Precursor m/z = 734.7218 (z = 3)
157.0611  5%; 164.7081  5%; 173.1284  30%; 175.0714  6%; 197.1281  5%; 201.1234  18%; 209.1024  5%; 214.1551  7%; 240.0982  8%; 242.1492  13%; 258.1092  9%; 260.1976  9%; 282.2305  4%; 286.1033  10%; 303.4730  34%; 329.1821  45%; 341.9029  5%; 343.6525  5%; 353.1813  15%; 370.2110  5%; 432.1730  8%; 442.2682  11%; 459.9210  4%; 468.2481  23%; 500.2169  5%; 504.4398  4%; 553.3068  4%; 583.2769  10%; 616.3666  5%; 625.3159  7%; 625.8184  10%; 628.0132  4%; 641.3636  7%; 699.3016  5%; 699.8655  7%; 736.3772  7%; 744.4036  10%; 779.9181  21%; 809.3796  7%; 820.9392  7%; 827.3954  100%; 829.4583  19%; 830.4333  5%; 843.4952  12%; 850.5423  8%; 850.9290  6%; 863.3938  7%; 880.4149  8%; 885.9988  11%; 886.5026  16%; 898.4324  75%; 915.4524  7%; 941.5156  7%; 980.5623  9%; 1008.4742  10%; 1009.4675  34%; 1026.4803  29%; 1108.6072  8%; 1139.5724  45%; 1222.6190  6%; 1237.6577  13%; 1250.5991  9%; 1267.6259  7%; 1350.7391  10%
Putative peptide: SSEQLVAHLEQHNINELLK
Match probability: 0.99
Modifications: none
Formula: C95H156N28O32
Matched intensity: 24%
Cleavages seen: 14 of 18
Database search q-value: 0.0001
From protein: GTPase-GDP dissociation stimulator vimar (vimar, A1Z6S7)
Protein positions: 606-624
Taxon: Drosophila melanogaster
Neutral mass: 2201.144 Da
Fragment annotation: y2 at 260.1976 | y5 at 616.3666 | y7 at 843.4952 | y8 at 980.5623 | y9 at 1108.6072 | y10 at 1237.6577 | y11 at 1350.7391 | y12++ at 744.4036 | y13++ at 779.9181 | y14++ at 829.4583 | y15++ at 885.9988 | b2 at 175.0714 | b4 at 432.1730 | b11 at 1222.6190 | b15++ at 850.9290 | b16++ at 915.4524 | y14-NH3++ at 820.9392 | y16-NH3++ at 941.5156 | b2-H2O at 157.0611 | b3-H2O at 286.1033 | y15++ isotope at 886.5026

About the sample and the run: The material is from Drosophila melanogaster. Digestion of the proteins employed trypsin. Acquisition: HCD on Q Exactive HF.